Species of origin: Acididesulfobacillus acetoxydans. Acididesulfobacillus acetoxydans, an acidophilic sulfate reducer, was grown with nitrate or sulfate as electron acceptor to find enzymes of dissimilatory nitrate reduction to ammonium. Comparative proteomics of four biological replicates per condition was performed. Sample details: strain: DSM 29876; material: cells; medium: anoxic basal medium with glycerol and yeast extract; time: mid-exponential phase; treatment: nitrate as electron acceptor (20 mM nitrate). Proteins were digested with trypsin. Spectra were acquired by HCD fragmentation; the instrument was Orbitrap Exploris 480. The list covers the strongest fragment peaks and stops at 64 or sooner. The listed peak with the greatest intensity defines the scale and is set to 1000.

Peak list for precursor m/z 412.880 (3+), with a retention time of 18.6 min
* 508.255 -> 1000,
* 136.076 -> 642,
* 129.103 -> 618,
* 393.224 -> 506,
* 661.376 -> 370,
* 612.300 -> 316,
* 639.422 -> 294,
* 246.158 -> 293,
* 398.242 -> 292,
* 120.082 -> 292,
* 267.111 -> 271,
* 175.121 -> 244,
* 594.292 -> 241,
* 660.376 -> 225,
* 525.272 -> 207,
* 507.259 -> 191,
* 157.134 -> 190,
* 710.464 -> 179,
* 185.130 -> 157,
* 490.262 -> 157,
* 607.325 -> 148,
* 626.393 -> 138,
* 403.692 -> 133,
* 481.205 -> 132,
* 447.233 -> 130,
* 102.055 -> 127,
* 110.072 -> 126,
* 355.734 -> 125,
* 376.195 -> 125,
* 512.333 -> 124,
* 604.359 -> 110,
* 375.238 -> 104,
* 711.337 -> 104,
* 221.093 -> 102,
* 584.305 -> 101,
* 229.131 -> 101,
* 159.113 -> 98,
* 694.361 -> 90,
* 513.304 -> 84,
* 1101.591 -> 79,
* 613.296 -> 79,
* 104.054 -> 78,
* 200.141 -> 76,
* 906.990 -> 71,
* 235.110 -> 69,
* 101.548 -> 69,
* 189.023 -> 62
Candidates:
* EGDKLSVDFAR, 99%
Modified residues: none | Elemental formula: C53H85N15O19 | Monoisotopic mass: 1235.6146 Da | Explained intensity: 35% | Cleavages seen: 6 of 10 | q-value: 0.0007 | Source protein: Activator of (R)-2-hydroxyglutaryl-CoA dehydratase (DEACI_0126, A0A8S0X2U2) | Residues: 116-126 | Taxon: Acididesulfobacillus acetoxydans | Residues the ladder does not order: E1-L5
Marked peaks:
- a1, 102.055
- imm(F), 120.082
- y1, 175.121
- y2-17, 229.131
- y2, 246.158
- y3, 393.224
- y4, 508.255
- b5-18, 525.272
- y5, 607.325
- b6-18, 612.300
- y6, 694.361